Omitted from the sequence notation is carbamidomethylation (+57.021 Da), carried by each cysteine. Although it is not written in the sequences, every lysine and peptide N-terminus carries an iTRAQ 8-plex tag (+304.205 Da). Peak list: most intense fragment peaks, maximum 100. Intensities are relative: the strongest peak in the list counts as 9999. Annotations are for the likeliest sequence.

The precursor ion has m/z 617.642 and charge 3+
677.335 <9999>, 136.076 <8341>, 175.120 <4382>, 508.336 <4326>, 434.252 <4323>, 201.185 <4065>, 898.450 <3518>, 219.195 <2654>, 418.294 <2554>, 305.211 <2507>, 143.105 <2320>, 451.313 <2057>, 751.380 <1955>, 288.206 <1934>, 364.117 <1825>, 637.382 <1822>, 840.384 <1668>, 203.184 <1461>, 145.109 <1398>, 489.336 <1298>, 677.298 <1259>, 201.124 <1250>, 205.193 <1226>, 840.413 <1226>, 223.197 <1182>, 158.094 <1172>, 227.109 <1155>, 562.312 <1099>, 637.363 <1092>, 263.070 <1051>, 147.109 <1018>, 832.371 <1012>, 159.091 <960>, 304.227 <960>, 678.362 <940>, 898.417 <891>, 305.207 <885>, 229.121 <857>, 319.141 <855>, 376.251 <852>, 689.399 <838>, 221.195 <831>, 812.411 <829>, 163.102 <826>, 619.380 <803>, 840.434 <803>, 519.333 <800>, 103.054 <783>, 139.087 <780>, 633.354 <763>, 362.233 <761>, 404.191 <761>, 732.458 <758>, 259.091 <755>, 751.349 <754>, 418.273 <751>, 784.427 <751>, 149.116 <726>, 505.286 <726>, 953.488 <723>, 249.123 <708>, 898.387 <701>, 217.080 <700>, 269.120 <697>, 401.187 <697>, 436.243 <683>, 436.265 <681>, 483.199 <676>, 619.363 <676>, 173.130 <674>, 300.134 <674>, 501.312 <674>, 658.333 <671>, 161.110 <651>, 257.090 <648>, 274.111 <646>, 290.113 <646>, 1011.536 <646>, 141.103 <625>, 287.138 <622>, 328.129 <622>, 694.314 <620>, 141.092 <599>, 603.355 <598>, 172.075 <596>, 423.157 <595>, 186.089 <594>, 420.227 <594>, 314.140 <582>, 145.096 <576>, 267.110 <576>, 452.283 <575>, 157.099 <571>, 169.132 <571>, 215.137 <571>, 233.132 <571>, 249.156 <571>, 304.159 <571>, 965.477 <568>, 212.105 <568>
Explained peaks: y1 +R at 175.120, y2 +E at 304.159, y6 at 751.380, y7 +F at 898.450, y8 +I at 1011.536, b1 +E at 434.252, b2 +Q at 562.312, b3 +D at 677.335, b4 +Y at 840.413, b5 +I at 953.488, y1-NH3 at 158.094, y2-NH3 at 287.138, a4 at 812.411, FGN internal at 319.141, immonium Y at 136.076, cleaved tag at 305.211
Peptide: EQDYIFGNYIER, high
Share of listed intensity explained: 34%
Backbone bonds with an ion: 8 of 11
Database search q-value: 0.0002
Protein match: Inter-alpha-trypsin inhibitor heavy chain H3 (ITIH3, A0ABI8ADJ3)
Location: 538-549
Species: Felis catus
Neutral mass: 1849.904 Da
Residues whose order the peaks leave open: G7-I10

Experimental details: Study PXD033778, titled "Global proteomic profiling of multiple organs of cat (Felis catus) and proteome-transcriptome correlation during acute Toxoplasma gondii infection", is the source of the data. This one is from Felis catus. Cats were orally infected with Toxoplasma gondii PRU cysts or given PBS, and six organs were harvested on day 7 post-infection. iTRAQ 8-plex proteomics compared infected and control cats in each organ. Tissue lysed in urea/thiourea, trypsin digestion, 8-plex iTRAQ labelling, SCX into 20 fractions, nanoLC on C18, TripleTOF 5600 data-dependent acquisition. Conditions of this sample: time: 7 days post-infection. Protein cleavage by trypsin. Instrument | TripleTOF 5600.